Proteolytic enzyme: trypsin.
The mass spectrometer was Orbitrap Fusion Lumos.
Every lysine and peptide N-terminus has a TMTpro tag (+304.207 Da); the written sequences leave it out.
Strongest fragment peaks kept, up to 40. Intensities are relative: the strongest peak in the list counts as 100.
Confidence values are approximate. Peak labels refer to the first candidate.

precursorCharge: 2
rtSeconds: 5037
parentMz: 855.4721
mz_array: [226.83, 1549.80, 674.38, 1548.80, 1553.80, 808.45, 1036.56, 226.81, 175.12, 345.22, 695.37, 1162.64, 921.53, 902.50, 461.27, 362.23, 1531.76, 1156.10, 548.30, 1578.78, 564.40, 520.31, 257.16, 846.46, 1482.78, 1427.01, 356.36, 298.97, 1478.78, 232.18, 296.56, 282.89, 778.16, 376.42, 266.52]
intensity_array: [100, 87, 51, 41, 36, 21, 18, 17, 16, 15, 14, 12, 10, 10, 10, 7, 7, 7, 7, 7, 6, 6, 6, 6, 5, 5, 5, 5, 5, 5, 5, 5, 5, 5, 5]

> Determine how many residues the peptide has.
13 residues in total.

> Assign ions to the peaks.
[(175.12, "y1"), (257.16, "y2-NH3"), (345.22, "y3"), (362.23, "b1"), (520.31, "a3"), (548.30, "b3"), (674.38, "y6"), (695.37, "b4"), (808.45, "b5"), (846.46, "parent-H2O^2"), (902.50, "y8"), (921.53, "b6"), (1036.56, "b7"), (1162.64, "y10")]

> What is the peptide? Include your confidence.
1. GGEFIIDTVEAVR - 99%